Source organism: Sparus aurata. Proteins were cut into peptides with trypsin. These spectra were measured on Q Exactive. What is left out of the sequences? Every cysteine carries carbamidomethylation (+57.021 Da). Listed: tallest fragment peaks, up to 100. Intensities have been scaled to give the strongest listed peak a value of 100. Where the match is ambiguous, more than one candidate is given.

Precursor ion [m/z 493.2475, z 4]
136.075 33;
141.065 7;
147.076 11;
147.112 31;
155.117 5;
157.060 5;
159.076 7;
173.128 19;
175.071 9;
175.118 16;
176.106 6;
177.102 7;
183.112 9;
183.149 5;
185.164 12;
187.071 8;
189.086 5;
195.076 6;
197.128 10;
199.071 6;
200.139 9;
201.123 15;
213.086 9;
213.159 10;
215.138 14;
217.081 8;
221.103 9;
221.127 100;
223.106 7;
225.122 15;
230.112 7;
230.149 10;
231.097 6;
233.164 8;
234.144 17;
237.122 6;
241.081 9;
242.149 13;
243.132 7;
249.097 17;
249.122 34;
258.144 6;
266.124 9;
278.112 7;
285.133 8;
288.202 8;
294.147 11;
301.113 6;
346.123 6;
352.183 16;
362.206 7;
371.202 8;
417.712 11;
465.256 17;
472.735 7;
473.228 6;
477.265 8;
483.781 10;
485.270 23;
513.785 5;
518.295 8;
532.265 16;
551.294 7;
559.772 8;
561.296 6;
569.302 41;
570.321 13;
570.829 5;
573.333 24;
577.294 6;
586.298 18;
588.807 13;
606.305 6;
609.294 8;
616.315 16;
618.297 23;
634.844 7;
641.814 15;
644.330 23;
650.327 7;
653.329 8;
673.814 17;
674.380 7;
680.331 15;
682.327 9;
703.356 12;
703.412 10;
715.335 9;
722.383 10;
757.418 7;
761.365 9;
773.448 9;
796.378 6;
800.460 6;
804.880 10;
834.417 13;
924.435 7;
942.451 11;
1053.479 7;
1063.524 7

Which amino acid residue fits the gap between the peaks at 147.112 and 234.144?
The gap comes to 87.032. The residue that fits is serine (S), residue mass 87.032.

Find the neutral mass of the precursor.
Mass (neutral) 1968.961 Da, computed as (m/z − 1.00728) × 4.

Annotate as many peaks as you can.
147.112: y1+ | 234.144: y2+ | 371.202: y3+ | 569.302: y5+ | 834.417: y7+ | 417.712: y7++ | 1063.524: y9+ | 532.265: y9++ | 588.807: y10++ | 653.329: y11++ | 761.365: y13++ | 804.880: y14++ | 249.122: b2+ | 362.206: b3+ | 177.102: y3-H2O++ | 551.294: y5-H2O+ | 680.331: y6-NH3+ | 472.735: y8-H2O++ | 473.228: y8-NH3++ | 221.127: a2+ | 346.123: int. SEE

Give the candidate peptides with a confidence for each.
#1 TFLSSEELTQHQPTHSK (confidence 0.99)